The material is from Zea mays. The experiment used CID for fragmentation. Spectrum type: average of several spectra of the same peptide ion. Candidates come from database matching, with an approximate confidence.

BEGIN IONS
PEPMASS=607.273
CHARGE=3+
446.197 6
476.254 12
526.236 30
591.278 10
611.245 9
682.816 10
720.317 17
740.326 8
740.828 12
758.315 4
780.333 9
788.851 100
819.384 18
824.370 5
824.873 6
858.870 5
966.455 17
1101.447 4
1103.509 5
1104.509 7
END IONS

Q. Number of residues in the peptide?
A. It has 15 residues.

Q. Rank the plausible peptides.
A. DGAPDNFHFVEDW(+15.99)VR
Match confidence: 0.99
Close rivals: none close

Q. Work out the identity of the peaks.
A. {"y12++": 788.85, "y12+++": 526.24, "y6+": 819.38, "y5+": 720.32, "y7+": 966.46, "y11++ 13C": 740.83, "y3+": 476.25, "y10++": 682.82, "y4+": 591.28, "internal PDNFH": 611.25, "y12-NH3++": 780.33, "y11++": 740.33, "y8+ 13C": 1104.51, "y13++ 13C": 824.87, "y8+": 1103.51, "y13++": 824.37, "internal PDNFHF": 758.32}